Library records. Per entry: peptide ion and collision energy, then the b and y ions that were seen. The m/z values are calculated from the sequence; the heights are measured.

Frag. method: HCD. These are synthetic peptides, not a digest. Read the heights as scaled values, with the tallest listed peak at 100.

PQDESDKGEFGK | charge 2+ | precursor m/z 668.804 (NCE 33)
#1 147.11 [12] <y1>
#2 204.13 [33] <y2>
#3 226.12 [71] <b2>
#4 341.15 [31] <b3>
#5 351.20 [39] <y3>
#6 470.19 [13] <b4>
#7 480.25 [4] <y4>
#8 493.71 [1] <b9++>
#9 498.74 [1] <y9++>
#10 537.27 [29] <y5>
#11 556.25 [4] <y10++>
#12 557.22 [4] <b5>
#13 567.24 [3] <b10++>
#14 595.75 [3] <b11++>
#15 620.28 [30] <y11++>
#16 665.36 [32] <y6>
#17 672.25 [18] <b6>
#18 780.39 [10] <y7>
#19 800.34 [7] <b7>
#20 857.36 [4] <b8>
#21 867.42 [25] <y8>
#22 986.41 [16] <b9>
#23 996.46 [26] <y9>
#24 1111.49 [100] <y10>
#25 1133.47 [9] <b10>
#26 1190.50 [4] <b11>
#27 1239.55 [16] <y11>

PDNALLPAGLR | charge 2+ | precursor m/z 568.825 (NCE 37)
#1 175.12 [52] <y1>
#2 213.09 [44] <b2>
#3 327.13 [32] <b3>
#4 398.17 [26] <b4>
#5 511.25 [12] <b5>
#6 513.31 [100] <y5>
#7 520.30 [9] <y10++>
#8 626.40 [50] <y6>
#9 739.48 [28] <y7>
#10 810.52 [24] <y8>
#11 924.56 [31] <y9>
#12 1039.59 [30] <y10>

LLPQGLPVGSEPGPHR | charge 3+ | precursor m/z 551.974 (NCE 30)
#1 175.12 [6] <y1>
#2 205.12 [2] <y3++>
#3 227.18 [13] <b2>
#4 282.16 [74] <y5++>
#5 312.18 [1] <y2>
#6 390.19 [3] <y7++>
#7 409.23 [7] <y3>
#8 418.70 [6] <y8++>
#9 466.25 [11] <y4>
#10 509.31 [2] <b5>
#11 516.76 [23] <y10++>
#12 563.30 [100] <y5>
#13 573.31 [1] <y11++>
#14 601.82 [3] <y12++>
#15 622.39 [4] <b6>
#16 665.85 [3] <y13++>
#17 692.35 [6] <y6>
#18 714.37 [36] <y14++>
#19 779.38 [4] <y7>
#20 836.40 [21] <y8>
#21 935.47 [3] <y9>
#22 1032.52 [38] <y10>
#23 1202.63 [7] <y12>

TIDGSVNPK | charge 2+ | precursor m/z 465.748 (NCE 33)
#1 147.11 [6] <y1>
#2 215.14 [14] <b2>
#3 244.17 [39] <y2>
#4 330.17 [2] <b3>
#5 358.21 [18] <y3>
#6 457.28 [3] <y4>
#7 544.31 [4] <y5>
#8 601.33 [25] <y6>
#9 716.36 [100] <y7>
#10 829.44 [4] <y8>

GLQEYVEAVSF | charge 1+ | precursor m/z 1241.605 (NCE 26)
#1 171.11 [1] <b2>
#2 253.12 [1] <y2>
#3 299.17 [7] <b3>
#4 352.19 [1] <y3>
#5 423.22 [1] <y4>
#6 428.21 [15] <b4>
#7 552.27 [2] <y5>
#8 591.28 [30] <b5>
#9 651.33 [4] <y6>
#10 690.35 [46] <b6>
#11 814.40 [3] <y7>
#12 819.39 [36] <b7>
#13 890.43 [100] <b8>
#14 989.49 [75] <b9>
#15 1071.50 [1] <y9>
#16 1076.53 [16] <b10>

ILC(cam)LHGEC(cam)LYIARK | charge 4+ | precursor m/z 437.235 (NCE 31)
#1 147.11 [6] <y1>
#2 227.18 [8] <b2>
#3 244.17 [10] <y4++>
#4 303.21 [5] <y2>
#5 325.70 [12] <y5++>
#6 374.25 [60] <y3>
#7 382.24 [3] <y6++>
#8 387.21 [2] <b3>
#9 416.22 [3] <y10+++>
#10 453.91 [1] <y11+++>
#11 462.26 [4] <y7++>
#12 487.34 [100] <y4>
#13 492.23 [7] <b8++>
#14 507.26 [16] <y12+++>
#15 544.95 [20] <y13+++>
#16 555.29 [12] <y9++>
#17 623.82 [40] <y10++>
#18 637.35 [1] <b5>
#19 650.40 [80] <y5>
#20 680.36 [20] <y11++>
#21 760.38 [18] <y12++>
#22 763.48 [11] <y6>
#23 823.41 [3] <b7>
#24 923.51 [2] <y7>
#25 983.44 [22] <b8>
#26 1052.56 [2] <y8>
#27 1096.53 [3] <b9>
#28 1109.58 [11] <y9>
#29 1246.64 [1] <y10>

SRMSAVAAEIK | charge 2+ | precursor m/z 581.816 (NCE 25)
#1 147.11 [75] <y1>
#2 244.14 [12] <b2>
#3 260.20 [85] <y2>
#4 375.18 [8] <b3>
#5 387.70 [20] <b8++>
#6 452.22 [16] <b9++>
#7 632.32 [13] <b6>
#8 774.39 [18] <b8>
#9 903.44 [100] <b9>
#10 919.49 [9] <y9>
#11 1016.52 [44] <b10>